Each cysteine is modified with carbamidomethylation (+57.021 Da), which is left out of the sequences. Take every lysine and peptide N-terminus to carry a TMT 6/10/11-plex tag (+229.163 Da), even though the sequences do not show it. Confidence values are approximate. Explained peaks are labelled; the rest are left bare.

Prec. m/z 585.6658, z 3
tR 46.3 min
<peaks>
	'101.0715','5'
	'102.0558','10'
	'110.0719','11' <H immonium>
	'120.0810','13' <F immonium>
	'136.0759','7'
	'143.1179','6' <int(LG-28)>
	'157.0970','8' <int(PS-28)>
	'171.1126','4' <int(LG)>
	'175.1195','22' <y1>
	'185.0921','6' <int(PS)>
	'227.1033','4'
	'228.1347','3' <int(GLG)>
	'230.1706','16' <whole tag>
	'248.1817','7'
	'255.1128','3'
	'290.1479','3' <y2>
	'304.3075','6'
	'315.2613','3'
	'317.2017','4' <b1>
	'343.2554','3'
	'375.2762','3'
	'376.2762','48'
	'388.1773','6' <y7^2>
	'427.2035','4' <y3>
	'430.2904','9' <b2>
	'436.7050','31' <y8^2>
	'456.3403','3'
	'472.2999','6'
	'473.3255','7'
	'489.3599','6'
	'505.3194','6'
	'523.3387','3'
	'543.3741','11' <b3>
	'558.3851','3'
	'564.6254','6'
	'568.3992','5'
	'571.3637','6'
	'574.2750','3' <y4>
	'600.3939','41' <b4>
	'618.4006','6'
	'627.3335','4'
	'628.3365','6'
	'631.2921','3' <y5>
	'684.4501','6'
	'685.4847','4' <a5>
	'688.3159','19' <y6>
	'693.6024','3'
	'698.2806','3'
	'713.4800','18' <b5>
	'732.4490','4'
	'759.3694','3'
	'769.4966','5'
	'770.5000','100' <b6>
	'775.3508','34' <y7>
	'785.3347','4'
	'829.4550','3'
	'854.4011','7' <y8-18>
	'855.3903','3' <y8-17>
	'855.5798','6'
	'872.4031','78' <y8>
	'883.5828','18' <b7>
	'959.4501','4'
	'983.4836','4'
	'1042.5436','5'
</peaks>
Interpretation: SLLGLGLPSGGFHDR
Assignment confidence: 99%
Chemical formula: C76[13C]4H128N21[15N]O22
Calculated mass: 1753.9678 Da
Intensity explained: 69%
Backbone bonds with an ion: 14 of 14

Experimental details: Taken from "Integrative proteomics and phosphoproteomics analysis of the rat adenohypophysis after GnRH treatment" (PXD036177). The specimen is from Rattus norvegicus. Sample details: material: adenohypophysis; multiplexed conditions: negative control and GnRH (gonadorelin) treated. Proteins were cut into peptides with trypsin. Acquired on Q Exactive HF with HCD.